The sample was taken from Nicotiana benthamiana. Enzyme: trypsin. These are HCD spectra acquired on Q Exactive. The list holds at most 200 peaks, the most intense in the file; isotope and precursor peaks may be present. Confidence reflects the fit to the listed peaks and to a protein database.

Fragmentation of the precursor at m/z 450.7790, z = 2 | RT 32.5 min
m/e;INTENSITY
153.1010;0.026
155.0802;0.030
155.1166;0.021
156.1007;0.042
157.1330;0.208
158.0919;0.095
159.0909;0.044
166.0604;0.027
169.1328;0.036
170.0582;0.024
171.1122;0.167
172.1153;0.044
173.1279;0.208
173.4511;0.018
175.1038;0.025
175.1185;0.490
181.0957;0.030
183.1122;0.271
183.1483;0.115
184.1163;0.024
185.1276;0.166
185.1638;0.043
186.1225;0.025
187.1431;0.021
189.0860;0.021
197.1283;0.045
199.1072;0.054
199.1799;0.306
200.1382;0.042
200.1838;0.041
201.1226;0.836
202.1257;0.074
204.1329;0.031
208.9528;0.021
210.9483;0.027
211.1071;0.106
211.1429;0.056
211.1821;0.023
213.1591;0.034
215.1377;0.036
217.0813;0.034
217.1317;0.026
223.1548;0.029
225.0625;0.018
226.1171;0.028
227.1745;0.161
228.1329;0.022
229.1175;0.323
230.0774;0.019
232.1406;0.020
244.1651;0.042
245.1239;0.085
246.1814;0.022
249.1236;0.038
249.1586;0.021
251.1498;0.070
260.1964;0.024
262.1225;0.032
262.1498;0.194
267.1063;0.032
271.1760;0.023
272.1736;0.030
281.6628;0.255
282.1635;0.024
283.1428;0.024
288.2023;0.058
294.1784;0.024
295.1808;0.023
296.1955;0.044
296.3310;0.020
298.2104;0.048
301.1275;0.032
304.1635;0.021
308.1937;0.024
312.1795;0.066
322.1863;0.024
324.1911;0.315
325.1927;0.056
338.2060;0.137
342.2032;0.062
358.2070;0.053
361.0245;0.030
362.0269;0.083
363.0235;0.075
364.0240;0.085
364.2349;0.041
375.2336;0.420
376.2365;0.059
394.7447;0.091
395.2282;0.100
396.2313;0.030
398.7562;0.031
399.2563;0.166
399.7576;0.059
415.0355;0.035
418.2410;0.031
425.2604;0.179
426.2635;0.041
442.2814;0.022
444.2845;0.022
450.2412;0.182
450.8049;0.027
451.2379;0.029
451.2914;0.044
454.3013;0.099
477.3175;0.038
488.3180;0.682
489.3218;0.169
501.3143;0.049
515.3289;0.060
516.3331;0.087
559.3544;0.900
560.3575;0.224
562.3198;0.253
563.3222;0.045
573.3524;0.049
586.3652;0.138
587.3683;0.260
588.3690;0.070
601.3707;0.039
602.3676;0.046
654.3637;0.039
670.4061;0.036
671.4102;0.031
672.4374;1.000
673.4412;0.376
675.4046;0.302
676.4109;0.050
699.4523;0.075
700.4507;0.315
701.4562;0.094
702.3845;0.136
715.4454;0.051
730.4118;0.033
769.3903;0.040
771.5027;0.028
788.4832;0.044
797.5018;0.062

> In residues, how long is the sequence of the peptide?
Peptide length = 8 residues.

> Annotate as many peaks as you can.
int LA-28 = 157.1330; y1-17 = 158.0919; y1 = 175.1185; int LA = 185.1276; int VL-28 = 185.1638; int LL-28 = 199.1799; int LL-28+i = 200.1838; a2 = 201.1226; a2+i = 202.1257; b2-18 = 211.1071; int VL = 213.1591; int LL = 227.1745; b2 = 229.1175; y2-17 = 245.1239; y2 = 262.1498; y5-18^2 = 271.1760; int LAL = 298.2104; b3-18 = 324.1911; b3-18+i = 325.1927; b3 = 342.2032; y3-17 = 358.2070; y3 = 375.2336; y3+i = 376.2365; b4-18 = 395.2282; b4-18+i = 396.2313; y4 = 488.3180; y4+i = 489.3218; y5 = 559.3544; y5+i = 560.3575; y6 = 672.4374; y6+i = 673.4412; y7 = 771.5027

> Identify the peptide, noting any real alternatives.
EVLALLSR
Chance of being right: 0.99